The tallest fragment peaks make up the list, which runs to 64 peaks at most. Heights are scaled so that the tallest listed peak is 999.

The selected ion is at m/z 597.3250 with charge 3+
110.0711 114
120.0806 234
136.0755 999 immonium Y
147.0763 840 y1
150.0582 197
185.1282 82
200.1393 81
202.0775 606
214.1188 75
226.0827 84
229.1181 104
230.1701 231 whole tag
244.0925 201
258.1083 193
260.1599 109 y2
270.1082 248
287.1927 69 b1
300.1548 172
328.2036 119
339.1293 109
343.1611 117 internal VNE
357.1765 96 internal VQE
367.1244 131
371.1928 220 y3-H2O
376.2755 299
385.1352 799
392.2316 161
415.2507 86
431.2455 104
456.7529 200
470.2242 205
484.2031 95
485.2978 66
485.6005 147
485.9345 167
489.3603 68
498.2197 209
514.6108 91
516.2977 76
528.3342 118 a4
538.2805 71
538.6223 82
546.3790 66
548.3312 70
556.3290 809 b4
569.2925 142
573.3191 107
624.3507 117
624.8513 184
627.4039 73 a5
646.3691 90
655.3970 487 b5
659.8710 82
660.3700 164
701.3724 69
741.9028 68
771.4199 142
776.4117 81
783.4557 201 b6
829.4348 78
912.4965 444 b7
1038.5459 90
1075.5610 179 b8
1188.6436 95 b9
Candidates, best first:
1) [TMT6plex]-GPTAVQEYLVNEIQ (confidence 0.99)
PTMs: a TMT 6/10/11-plex tag on the N-terminus
Elemental formula: C77[13C]4H129N18[15N]O26
Theoretical neutral mass: 1788.9461 Da
Error: +4.0 ppm
Explained intensity: 41%
Backbone bonds with an ion: 9 of 13
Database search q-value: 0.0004
Observed mass: 1788.953 Da
Cleavage: one end was not made by the enzyme

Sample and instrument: Sample: Chryseobacterium sp. P567. Sample conditions: strain: WX1; material: cells; time: 24 h; medium: doxycycline degradation medium. The sample was digested using trypsin. Mass spectrometer Orbitrap Exploris 480, fragmentation HCD.